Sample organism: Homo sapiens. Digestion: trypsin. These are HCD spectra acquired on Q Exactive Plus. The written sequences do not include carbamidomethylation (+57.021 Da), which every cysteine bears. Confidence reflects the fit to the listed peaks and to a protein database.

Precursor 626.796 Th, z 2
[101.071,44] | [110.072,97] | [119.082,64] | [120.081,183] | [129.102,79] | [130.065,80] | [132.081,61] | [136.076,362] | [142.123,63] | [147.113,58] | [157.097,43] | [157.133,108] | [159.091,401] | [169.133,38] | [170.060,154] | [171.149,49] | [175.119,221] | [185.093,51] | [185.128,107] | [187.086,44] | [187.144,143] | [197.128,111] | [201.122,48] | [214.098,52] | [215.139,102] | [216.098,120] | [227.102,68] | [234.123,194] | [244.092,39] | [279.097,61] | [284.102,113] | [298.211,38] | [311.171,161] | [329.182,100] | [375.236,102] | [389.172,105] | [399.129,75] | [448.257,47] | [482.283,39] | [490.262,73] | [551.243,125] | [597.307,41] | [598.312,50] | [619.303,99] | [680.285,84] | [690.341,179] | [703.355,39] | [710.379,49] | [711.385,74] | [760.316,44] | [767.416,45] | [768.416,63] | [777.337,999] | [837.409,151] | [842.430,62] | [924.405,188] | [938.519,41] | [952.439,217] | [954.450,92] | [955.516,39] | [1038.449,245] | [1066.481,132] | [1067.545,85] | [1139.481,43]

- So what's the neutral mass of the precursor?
  1251.577 Da, calculated as (m/z − 1.00728) × 2.

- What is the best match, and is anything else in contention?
  LTNFPEMMNR
Conf.: secure, 99%

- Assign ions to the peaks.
  imm F = 120.081 | y1 = 175.119 | a2 = 187.144 | b2-H2O = 197.128 | b2 = 215.139 | b3-H2O = 311.171 | b3 = 329.182 | y6++ = 389.172 | y4 = 551.243 | y5 = 680.285 | y6-NH3 = 760.316 | y6 = 777.337 | y7 = 924.405 | y8 = 1038.449
Probably co-isolated: WNDFAEDSLR (2+, m/z 626.78): y3 = 375.236 | y4 = 490.262 | y5 = 619.303 | y6 = 690.341 | y7 = 837.409 | y8 = 952.439 | y9 = 1066.481